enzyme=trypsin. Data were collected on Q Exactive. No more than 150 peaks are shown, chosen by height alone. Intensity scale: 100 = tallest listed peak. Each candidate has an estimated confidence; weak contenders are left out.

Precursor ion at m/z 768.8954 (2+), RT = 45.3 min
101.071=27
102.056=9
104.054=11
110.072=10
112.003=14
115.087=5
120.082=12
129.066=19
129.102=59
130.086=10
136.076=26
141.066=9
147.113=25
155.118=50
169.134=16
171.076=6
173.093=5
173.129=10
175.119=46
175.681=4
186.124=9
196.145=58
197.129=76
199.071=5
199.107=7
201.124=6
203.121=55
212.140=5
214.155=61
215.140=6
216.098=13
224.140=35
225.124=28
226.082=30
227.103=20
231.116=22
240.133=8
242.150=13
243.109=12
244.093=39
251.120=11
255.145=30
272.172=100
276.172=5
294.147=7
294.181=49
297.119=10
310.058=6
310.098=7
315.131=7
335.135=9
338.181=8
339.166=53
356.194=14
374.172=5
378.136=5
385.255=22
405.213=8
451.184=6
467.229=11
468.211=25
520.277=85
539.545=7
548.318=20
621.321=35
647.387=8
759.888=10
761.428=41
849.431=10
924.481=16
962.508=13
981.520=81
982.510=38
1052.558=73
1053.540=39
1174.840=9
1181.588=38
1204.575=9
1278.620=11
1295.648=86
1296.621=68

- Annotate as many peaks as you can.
  175.119 y1 +R, 272.172 y2 +P, 385.255 y3 +I, 548.318 y4 +Y, 647.387 y5 +V, 761.428 y6 +N, 924.481 y7 +Y, 981.520 y8 +G, 1052.558 y9 +A, 1181.588 y10 +E, 1295.648 y11 +N, 242.150 b2 +QL, 356.194 b3 +N, 255.145 y2-NH3, 1278.620 y11-NH3, 224.140 b2-H2O, 225.124 b2-NH3, 338.181 b3-H2O, 339.166 b3-NH3, 467.229 b4-H2O, 468.211 b4-NH3, 101.071 a1, 214.155 a2, 759.888 p-H2O 2+, 129.066 int. AG, 216.098 int. NE-CO, 226.082 int. NE-H2O, 244.093 int. NE, 297.119 int. NEA-H2O, 315.131 int. NEA, 335.135 int. GYN, 102.056 E immonium, 136.076 Y immonium

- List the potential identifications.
  QLNEAGYNVYIPR
ID confidence: confident, 99%

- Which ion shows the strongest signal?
  At m/z 272.172: y2, corresponding to the last 2 residues (PR), charge 1+.

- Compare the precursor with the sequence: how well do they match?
  The computed m/z is 768.8939; the error is therefore +2.0 ppm.

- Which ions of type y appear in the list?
  y1, y2, y3, y4, y5, y6, y7, y8, y9, y10 and y11.